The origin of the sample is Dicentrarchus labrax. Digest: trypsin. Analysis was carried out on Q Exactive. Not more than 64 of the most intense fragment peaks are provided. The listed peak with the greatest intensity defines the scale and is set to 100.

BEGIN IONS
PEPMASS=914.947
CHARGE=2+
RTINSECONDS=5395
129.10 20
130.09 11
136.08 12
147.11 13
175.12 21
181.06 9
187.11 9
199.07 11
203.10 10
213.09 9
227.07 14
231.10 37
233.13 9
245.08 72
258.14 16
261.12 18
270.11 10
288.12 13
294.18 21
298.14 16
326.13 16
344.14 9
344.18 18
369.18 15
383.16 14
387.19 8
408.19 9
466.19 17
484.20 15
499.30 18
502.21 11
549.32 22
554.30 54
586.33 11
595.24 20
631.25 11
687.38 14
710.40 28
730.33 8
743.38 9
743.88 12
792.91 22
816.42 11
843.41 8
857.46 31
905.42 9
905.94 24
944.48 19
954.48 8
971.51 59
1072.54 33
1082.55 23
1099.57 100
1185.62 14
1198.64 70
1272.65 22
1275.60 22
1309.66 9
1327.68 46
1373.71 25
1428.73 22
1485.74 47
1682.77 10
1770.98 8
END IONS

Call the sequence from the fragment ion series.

The precursor appears at m/z 914.947 with charge 2+; its neutral mass is 1827.879 Da.

Take water plus a proton (19.018) as the start and read the y series from the C-terminus:
y1 147.11: +128.09 = K
y2 294.18: +147.07 = F
y4 554.30: +260.12 = tentatively L/I + M(+15.99), or P + Y, order unknown
y5 710.40: +156.10 = R
y6 857.46: +147.06 = F
y7 971.51: +114.05 = N
y8 1099.57: +128.06 = Q
y9 1198.64: +99.07 = V
y10 1327.68: +129.04 = E
y11 1428.73: +101.05 = T
y12 1485.74: +57.01 = G
From the last y ion up to MH+: 343.15 = an unresolved gap

b-ion ladder, read starting at the N-terminus, from a single proton (1.007):
b2 245.08: +244.07 = tentatively D + E, or M(+15.99) + P, order unknown
b3 344.14: +99.06 = V
b5 502.21: +158.07 = tentatively A + S, or G + T, order unknown
b6 631.25: +129.04 = E
b7 730.33: +99.08 = V
b? 1275.60: +545.27 = an unresolved gap
b? 1682.77: +407.17 = an unresolved gap
How far from the last b ion to MH+ minus water? 128.11 = K

Partial sequence: (244.07 Da)VGTEVQNFR(260.12 Da)FK.

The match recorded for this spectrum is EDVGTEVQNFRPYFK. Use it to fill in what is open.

ED weighs 244.070, for the gap of 244.07.
PY weighs 260.116, for the gap of 260.12.
Its calculated mass is 1827.879 Da, and the precursor gives 1827.879.

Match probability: 0.99
Peaks accounted for: 129.10 [y1-H2O]; 130.09 [y1-NH3]; 136.08 [Y immonium]; 147.11 [y1]; 203.10 [int(TE-CO)]; 213.09 [int(TE-H2O)]; 227.07 [b2-H2O]; 231.10 [int(TE)]; 233.13 [int(PY-CO)]; 245.08 [b2]; 258.14 [int(VGT)]; 261.12 [int(PY)]; 270.11 [int(GTE-H2O)]; 288.12 [int(GTE)]; 294.18 [y2]; 326.13 [b3-H2O]; 344.14 [b3]; 383.16 [b4-H2O]; 387.19 [int(VGTE)]; 408.19 [int(PYF)]; 484.20 [b5-H2O]; 502.21 [b5]; 554.30 [y4]; 631.25 [b6]; 710.40 [y5]; 730.33 [b7]; 743.38 [y12++]; 743.88 [y12++ isotope]; 792.91 [y13++]; 857.46 [y6]; 905.94 [prec-H2O++]; 954.48 [y7-NH3]; 971.51 [y7]; 1082.55 [y8-NH3]; 1099.57 [y8]; 1198.64 [y9]; 1275.60 [b11]; 1309.66 [y10-H2O]; 1327.68 [y10]; 1428.73 [y11]; 1485.74 [y12]; 1682.77 [b14]